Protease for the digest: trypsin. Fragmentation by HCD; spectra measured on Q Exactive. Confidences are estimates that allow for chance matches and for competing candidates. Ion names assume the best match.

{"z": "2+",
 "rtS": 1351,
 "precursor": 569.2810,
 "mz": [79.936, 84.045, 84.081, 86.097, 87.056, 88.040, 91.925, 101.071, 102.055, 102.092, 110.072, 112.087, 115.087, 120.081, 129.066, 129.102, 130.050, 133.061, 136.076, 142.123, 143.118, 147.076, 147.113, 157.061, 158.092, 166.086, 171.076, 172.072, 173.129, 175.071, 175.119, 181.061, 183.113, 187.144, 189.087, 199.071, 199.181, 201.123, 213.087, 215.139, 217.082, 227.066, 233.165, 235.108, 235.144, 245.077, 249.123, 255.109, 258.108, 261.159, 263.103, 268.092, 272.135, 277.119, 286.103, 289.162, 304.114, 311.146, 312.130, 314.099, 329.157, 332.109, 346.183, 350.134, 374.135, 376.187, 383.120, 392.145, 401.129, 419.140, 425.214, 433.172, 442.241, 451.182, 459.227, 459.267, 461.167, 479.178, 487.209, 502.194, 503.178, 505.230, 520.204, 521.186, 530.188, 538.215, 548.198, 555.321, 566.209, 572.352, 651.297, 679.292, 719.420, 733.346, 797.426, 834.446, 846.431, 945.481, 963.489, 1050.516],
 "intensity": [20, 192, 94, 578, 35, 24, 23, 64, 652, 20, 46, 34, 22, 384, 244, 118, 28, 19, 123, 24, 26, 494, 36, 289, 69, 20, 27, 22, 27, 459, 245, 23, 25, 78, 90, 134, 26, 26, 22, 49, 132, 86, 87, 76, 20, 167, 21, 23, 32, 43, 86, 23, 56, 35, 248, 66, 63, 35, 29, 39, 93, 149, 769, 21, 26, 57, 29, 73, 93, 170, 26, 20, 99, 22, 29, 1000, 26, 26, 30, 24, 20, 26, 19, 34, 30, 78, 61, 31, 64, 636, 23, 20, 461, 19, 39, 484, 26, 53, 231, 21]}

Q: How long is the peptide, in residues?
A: 10 residues in total.

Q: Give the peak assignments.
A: 175.119 -> y1, 289.162 -> y2, 346.183 -> y3, 459.267 -> y4, 572.352 -> y5, 719.420 -> y6, 834.446 -> y7, 963.489 -> y8, 1050.516 -> y9, 175.071 -> b2, 304.114 -> b3, 419.140 -> b4, 566.209 -> b5, 679.292 -> b6, 158.092 -> y1-NH3, 272.135 -> y2-NH3, 329.157 -> y3-NH3, 442.241 -> y4-NH3, 555.321 -> y5-NH3, 945.481 -> y8-H2O, 157.061 -> b2-H2O, 286.103 -> b3-H2O, 401.129 -> b4-H2O, 548.198 -> b5-H2O, 147.076 -> a2, 538.215 -> a5, 651.297 -> a6, 172.072 -> int(GN), 189.087 -> int(SE-CO), 199.071 -> int(SE-H2O), 217.082 -> int(SE), 227.066 -> int(ED-H2O), 233.165 -> int(FI-CO), 235.108 -> int(DF-CO), 245.077 -> int(ED), 261.159 -> int(FI), 263.103 -> int(DF), 314.099 -> int(SED-H2O), 332.109 -> int(SED), 374.135 -> int(EDF-H2O), 376.187 -> int(DFI), 392.145 -> int(EDF), 479.178 -> int(SEDF), 505.230 -> int(EDFI), 84.045 -> Imm-E-H2O, 86.097 -> Imm-L/I, 87.056 -> Imm-N, 88.040 -> Imm-D, 102.055 -> Imm-E, 112.087 -> Imm-R-NH3, 120.081 -> Imm-F

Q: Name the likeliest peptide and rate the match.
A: SSEDFILGNR (prob. 99%)

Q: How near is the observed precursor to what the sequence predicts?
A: Theory gives m/z 569.2804; the error is then +1.1 ppm.

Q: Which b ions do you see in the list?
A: b2, b3, b4, b5 and b6.

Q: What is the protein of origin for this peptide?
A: Trk system potassium uptake protein TrkA (trkA, B5Y9D8, Coprothermobacter proteolyticus), residues 182 to 191.

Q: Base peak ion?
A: The ion observed at m/z 459.267 is y4. It represents the last 4 residues (LGNR), charge 1+.